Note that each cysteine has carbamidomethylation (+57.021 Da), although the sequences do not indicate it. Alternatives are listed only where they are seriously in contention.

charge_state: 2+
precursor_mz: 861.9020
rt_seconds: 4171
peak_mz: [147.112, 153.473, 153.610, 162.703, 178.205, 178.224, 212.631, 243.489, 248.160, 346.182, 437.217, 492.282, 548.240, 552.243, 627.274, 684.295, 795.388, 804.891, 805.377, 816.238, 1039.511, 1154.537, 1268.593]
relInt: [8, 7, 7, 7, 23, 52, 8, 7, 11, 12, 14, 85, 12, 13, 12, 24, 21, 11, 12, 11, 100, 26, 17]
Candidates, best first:
1) [Gln->pyro-Glu]-QTK[GG]NDPFTSDPFTK	0.99
Share of listed intensity explained: 60% | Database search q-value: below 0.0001 | Neutral mass: 1721.789 Da
Matched peaks: 147.112 y1, 248.160 y2, 437.217 b3-18, 492.282 y4, 552.243 b4-17, 684.295 b5, 795.388 y7, 1039.511 y9, 1154.537 y10

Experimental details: Species sampled: Homo sapiens. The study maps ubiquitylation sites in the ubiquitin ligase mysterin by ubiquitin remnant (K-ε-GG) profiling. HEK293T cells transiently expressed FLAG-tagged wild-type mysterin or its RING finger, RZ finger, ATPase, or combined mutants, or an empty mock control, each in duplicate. Sample conditions: strain: HEK293T; material: cells; genotype: mysterin RING finger mutant (H4014N) overexpression; extract: K-ε-GG ubiquitin remnant peptide enrichment. The digesting enzyme was trypsin. Measured on Orbitrap Fusion Lumos (HCD).